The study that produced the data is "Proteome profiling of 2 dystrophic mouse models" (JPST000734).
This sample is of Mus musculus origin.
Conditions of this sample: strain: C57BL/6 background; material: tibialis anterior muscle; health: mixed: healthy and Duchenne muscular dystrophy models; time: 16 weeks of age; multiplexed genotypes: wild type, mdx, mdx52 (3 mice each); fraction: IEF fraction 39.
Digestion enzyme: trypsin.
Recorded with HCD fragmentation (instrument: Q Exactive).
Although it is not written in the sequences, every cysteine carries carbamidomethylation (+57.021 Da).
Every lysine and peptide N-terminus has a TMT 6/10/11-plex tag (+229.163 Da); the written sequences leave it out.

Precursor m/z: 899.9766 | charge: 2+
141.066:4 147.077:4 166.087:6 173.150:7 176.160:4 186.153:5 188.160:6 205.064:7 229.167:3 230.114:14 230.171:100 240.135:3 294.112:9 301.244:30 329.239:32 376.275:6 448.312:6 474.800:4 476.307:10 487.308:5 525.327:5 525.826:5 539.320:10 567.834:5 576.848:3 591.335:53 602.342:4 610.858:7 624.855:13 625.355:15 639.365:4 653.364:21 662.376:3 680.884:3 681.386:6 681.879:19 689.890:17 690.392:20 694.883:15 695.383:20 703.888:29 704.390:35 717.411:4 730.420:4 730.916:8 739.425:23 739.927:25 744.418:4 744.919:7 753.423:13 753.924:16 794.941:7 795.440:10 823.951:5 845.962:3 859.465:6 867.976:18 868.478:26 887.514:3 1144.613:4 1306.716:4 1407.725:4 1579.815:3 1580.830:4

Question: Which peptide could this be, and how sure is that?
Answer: VFDKEGNGTVM(+15.99)GA
Estimated confidence: 0.99

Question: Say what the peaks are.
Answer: {"y2": 147.077, "y3": 294.112, "b1": 329.239, "b2": 476.307, "b3": 591.335, "b6++": 567.834, "b7++": 624.855, "b8++": 653.364, "b9++": 703.888, "b10++": 753.423, "y3-CH4SO": 230.114, "y10-CH4SO": 1144.613, "b9-H2O++": 694.883, "b10-H2O++": 744.418, "a1": 301.244, "a2": 448.312, "parent-CH4SO++": 867.976, "tag ion": 230.171, "b7++ M+1": 625.355, "b9-H2O++ M+1": 695.383, "b9++ M+1": 704.390, "b10-H2O++ M+1": 744.919, "b10++ M+1": 753.924, "parent-CH4SO++ M+1": 868.478}

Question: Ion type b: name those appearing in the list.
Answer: b1, b2, b3, b6, b7, b8, b9 and b10.

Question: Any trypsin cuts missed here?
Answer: Uncut after K4; total 1.